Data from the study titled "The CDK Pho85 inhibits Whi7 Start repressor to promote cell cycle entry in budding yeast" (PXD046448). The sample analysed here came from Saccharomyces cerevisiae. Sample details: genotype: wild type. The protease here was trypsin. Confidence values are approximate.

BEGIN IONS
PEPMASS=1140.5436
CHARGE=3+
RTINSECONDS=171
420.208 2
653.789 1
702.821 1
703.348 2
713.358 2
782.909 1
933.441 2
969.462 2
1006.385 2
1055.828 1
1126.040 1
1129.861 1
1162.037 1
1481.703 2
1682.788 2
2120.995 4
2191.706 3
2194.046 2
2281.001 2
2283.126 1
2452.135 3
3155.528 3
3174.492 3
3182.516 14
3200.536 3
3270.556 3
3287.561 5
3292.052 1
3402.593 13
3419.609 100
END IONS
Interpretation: AATAAAQQQQQQQQQQQQQQQQHQTQSISN
Certainty: 0.90
Modifications: none | Chemical formula: C135H219N51O54 | Precursor mass error: +3.8 ppm | Share of listed intensity explained: 73% | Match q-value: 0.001 | Organism: Saccharomyces cerevisiae | Termini: one end was not made by the enzyme
Fragment ions: y4 = 420.21 | b8 = 713.36 | b10 = 969.46 | y19++ = 1162.04 | b14 = 1481.70 | y14 = 1682.79 | b28-H2O = 3182.52 | b28 = 3200.54 | b29-NH3 = 3270.56 | b29 = 3287.56 | precursor = 3419.61